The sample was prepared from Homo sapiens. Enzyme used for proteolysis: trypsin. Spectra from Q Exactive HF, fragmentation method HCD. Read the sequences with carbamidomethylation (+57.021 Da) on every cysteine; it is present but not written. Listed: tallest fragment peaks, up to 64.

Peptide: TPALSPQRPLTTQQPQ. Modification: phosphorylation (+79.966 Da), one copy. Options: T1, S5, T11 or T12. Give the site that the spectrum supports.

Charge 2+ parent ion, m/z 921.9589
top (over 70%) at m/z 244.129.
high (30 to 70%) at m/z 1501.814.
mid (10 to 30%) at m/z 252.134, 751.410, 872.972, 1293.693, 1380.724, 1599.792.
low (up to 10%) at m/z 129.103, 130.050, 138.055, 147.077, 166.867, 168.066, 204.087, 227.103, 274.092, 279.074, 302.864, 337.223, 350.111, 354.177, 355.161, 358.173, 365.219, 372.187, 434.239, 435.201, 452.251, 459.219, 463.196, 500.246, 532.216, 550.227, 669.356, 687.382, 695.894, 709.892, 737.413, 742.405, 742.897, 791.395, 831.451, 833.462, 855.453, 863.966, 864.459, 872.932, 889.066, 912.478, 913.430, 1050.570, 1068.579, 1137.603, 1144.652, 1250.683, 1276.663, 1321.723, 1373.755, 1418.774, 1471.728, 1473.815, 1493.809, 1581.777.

Agreement with b(3) at 350.111, y(12) at 1380.724 and y(13) at 1493.809 is found for T1 but not for S5. The ion evidence from y(11) at 1293.693, y(12) at 1380.724 and y(13) at 1493.809 matches a modified T1 and not a modification on T11. Modification at T1 explains y(11) at 1293.693, y(12) at 1380.724 and y(13) at 1493.809; modification at T12 does not. T1 carries the modification: T(+79.97)PALSPQRPLTTQQPQ.

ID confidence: very strong, 99%
Peak identities: y(1)-NH3 at 130.05; y(1) at 147.08; y(2)-NH3 at 227.10; y(2) at 244.13; b(3)-H3PO4 at 252.13; b(2) at 279.07; b(3) at 350.11; y(3)-H2O at 354.18; y(3)-NH3 at 355.16; internal TQQ at 358.17; b(4)-H3PO4 at 365.22; y(3) at 372.19; a(4) at 435.20; b(5)-H3PO4 at 452.25; internal TTQQ at 459.22; b(4) at 463.20; y(4) at 500.25; b(5)-H2O at 532.22; b(5) at 550.23; internal PLTTQQ at 669.36; b(13)-H3PO4^2 at 687.38; b(14)-H3PO4^2 at 751.41; b(14)-H2O^2 at 791.40; y(15)^2 at 831.45; b(8)-H3PO4 at 833.46; precursor-H3PO4^2 at 872.97; y(8) at 912.48; y(9)-H2O at 1050.57; y(9) at 1068.58; b(11)-H3PO4 at 1144.65; y(11)-NH3 at 1276.66; y(11) at 1293.69; b(13)-H3PO4 at 1373.76; y(12) at 1380.72; b(13) at 1471.73; y(13) at 1493.81; b(14)-H3PO4 at 1501.81; b(14)-H2O at 1581.78; b(14) at 1599.79